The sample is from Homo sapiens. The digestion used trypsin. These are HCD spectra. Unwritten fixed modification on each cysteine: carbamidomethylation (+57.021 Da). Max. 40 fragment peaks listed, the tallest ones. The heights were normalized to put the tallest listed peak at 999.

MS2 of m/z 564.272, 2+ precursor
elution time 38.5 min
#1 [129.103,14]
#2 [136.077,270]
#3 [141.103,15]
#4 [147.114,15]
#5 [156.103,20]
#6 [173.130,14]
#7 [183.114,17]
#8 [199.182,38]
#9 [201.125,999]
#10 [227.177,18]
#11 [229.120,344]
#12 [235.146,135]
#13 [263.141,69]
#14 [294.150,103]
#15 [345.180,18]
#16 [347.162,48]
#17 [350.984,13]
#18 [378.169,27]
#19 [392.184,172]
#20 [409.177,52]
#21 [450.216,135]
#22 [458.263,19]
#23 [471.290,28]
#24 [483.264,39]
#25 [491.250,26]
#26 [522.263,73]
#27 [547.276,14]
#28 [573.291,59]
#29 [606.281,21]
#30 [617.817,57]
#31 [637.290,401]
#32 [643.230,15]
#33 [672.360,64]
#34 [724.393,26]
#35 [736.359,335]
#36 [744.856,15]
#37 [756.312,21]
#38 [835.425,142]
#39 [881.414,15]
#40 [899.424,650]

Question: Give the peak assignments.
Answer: 147.114: y1, 294.150: y2, 409.177: y3, 522.263: y4, 637.290: y5, 736.359: y6, 899.424: y7, 450.216: y7^2+, 229.120: b2, 392.184: b3, 491.250: b4, 606.281: b5, 129.103: y1-18, 345.180: y3-64, 458.263: y4-64, 573.291: y5-64, 672.360: y6-64, 835.425: y7-64, 881.414: y7-18, 201.125: a2, 235.146: YV-28 internal, 263.141: YV internal, 378.169: YVD internal, 136.077: Y immonium

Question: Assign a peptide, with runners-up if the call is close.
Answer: DIYVDLDM[Oxidation]K
Probability correct: 99%

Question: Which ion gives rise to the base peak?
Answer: Peak at m/z 201.125, assigned a2: the first 2 residues (DI), charge 1+, minus CO.

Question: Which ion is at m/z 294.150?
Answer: m/z 294.150 is assigned as y2, that is, the last 2 residues (MK), charge 1+.

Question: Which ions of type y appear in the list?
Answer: y1, y2, y3, y4, y5, y6 and y7.

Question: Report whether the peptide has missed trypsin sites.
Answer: No, none.